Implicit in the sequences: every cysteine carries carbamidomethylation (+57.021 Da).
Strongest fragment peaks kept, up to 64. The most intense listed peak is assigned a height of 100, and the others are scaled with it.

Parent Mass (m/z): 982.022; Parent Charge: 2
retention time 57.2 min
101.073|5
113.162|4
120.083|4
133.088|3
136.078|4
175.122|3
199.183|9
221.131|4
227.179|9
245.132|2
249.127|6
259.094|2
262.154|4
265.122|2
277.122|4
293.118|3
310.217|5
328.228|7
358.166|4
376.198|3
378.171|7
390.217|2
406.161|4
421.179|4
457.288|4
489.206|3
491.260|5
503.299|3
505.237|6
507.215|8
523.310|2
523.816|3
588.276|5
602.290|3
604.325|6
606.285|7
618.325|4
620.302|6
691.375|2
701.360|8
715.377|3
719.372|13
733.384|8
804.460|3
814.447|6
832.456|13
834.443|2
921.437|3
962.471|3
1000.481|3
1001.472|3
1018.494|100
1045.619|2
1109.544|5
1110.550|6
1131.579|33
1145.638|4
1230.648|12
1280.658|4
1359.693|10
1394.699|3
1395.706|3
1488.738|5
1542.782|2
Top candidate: LITFEEVLPTSEVENSR
Assignment confidence: 99%
Theoretical neutral mass: 1961.9946 Da | Explained intensity: 66% | Backbone bonds with an ion: 11 of 16 | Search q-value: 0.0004 | Source protein: DNA translocase stage III sporulation protein (CKN69_08355, A0A7Z8CYU1) | Taxon: Carnobacterium divergens | Order not fixed by the main ion series: T10-V13
Matched peaks:
  120.083 F immonium
  175.122 y1
  199.183 a2
  221.131 internal-TF-CO
  227.179 b2
  245.132 y2-NH3
  249.127 internal-TF
  259.094 internal-EE
  262.154 y2
  277.122 internal-FE
  310.217 b3-H2O
  328.228 b3
  358.166 internal-EEV
  376.198 y3
  378.171 internal-TFE
  457.288 b4-H2O
  505.237 y4
  507.215 internal-TFEE
  715.377 b6-H2O
  733.384 b6
  804.460 a7
  814.447 b7-H2O
  832.456 b7
  921.437 y8
  1000.481 y9-H2O
  1001.472 y9-NH3
  1018.494 y9
  1131.579 y10
  1230.648 y11
  1488.738 y13

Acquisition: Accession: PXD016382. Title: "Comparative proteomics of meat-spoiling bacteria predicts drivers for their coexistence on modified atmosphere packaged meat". The protease used was trypsin. Fragmentation: HCD; instrument: Q Exactive HF-X.